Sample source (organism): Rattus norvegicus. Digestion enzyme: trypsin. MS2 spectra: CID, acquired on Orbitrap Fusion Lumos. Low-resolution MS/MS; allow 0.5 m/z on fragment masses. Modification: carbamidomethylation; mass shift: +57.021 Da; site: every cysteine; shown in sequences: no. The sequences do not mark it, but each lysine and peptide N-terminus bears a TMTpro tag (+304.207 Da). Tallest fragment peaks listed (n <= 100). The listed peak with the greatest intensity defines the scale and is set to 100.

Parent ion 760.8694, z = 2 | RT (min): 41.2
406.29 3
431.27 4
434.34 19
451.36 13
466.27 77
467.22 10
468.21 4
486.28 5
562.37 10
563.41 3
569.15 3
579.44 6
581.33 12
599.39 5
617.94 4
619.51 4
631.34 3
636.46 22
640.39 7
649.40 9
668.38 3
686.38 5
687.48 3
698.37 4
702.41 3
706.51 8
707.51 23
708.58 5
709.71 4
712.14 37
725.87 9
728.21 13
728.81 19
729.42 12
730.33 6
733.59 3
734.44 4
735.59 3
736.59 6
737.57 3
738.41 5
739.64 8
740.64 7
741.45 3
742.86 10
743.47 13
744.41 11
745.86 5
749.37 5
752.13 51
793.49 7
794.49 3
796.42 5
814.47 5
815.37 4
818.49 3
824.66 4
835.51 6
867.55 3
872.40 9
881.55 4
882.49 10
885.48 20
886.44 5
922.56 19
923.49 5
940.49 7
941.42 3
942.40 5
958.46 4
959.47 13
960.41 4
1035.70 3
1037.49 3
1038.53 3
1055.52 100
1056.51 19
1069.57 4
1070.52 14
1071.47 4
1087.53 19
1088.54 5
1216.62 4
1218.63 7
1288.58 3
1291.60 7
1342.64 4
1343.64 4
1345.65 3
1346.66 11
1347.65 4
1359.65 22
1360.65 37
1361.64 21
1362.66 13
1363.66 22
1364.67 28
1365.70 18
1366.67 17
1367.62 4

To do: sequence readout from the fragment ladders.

Since the precursor at m/z 760.8694 has charge 2+, its neutral mass is 1519.724 Da.

y series (read from the C-terminus; start 19.018, water plus a proton):
y(n) 466.27: +447.25 = unidentified residues
y(n) 581.33: +115.06 = D
y(n) 872.40: +291.07 = possibly C(+57.02) + M, or Q + Y
y(n) 959.47: +87.07 = S
y(n) 1087.53: +128.06 = Q
Step from the final y ion to the whole peptide (MH+): 433.20 = E with the terminal +304.21

From the N-terminus, the b series, with one proton (1.007) as its origin:
b1 434.34: +433.33 = E with the terminal +304.21
b2 562.37: +128.03 = Q
b3 649.40: +87.03 = S
b4 706.51: +57.11 = G
b5 793.49: +86.98 = S
b6 940.49: +147.00 = F
b7 1055.52: +115.03 = D
b8 1218.63: +163.11 = Y
b9 1346.66: +128.03 = Q
Between the last b ion and the whole peptide (MH+ - H2O): 156.06 = R

The peptide in the match is EQSGSFDYQR, at 1519.723 Da by calculation.

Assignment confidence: 99%
Identified fragments: 466.27 = y3, 581.33 = y4, 872.40 = y7, 959.47 = y8, 1087.53 = y9, 434.34 = b1, 562.37 = b2, 649.40 = b3, 706.51 = b4, 793.49 = b5, 940.49 = b6, 1055.52 = b7, 1218.63 = b8, 1346.66 = b9, 942.40 = y8-NH3, 1069.57 = y9-H2O, 1070.52 = y9-NH3, 631.34 = b3-H2O, 922.56 = b6-H2O, 1037.49 = b7-H2O, 406.29 = a1, 752.13 = parent-H2O(2+), 467.22 = y3 13C, 563.41 = b2 13C, 794.49 = b5 13C, 960.41 = y8 13C, 1056.51 = b7 13C, 1071.47 = y9-NH3 13C, 1088.54 = y9 13C, 1347.65 = b9 13C